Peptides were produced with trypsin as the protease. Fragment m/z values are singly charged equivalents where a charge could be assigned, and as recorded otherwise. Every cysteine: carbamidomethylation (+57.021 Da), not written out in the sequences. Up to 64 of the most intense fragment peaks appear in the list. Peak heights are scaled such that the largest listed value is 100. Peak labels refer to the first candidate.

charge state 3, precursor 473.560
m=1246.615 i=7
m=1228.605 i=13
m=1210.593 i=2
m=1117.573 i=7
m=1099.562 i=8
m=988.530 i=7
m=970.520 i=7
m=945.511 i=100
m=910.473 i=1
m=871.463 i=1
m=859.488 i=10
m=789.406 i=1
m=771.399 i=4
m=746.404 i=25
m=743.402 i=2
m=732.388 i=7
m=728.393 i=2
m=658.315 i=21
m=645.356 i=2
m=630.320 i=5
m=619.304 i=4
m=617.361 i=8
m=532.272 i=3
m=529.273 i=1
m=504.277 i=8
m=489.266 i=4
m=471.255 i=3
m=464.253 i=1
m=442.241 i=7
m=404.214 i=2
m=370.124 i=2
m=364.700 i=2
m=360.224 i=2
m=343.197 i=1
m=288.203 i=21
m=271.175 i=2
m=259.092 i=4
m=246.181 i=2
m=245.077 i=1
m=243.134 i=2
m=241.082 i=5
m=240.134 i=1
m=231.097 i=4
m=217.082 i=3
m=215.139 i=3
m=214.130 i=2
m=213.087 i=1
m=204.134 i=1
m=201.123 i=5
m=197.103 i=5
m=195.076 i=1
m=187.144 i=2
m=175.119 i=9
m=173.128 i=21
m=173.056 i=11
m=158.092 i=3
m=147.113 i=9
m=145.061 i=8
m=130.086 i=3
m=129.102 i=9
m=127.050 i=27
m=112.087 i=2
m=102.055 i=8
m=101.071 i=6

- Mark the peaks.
  147.11 = y1 | 246.18 = y2 | 360.22 = y3 | 489.27 = y4 | 617.36 = y5 | 746.40 = y6 | 859.49 = y7 | 988.53 = y8 | 1117.57 = y9 | 1246.62 = y10 | 173.06 = b2 | 129.10 = y1-H2O | 130.09 = y1-NH3 | 343.20 = y3-NH3 | 471.26 = y4-H2O | 728.39 = y6-H2O | 364.70 = y6-H2O++ | 970.52 = y8-H2O | 1099.56 = y9-H2O | 1228.61 = y10-H2O | 145.06 = a2 | 102.06 = imm(E)

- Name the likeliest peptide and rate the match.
  GDEEELEKENVK (very strong, 99%)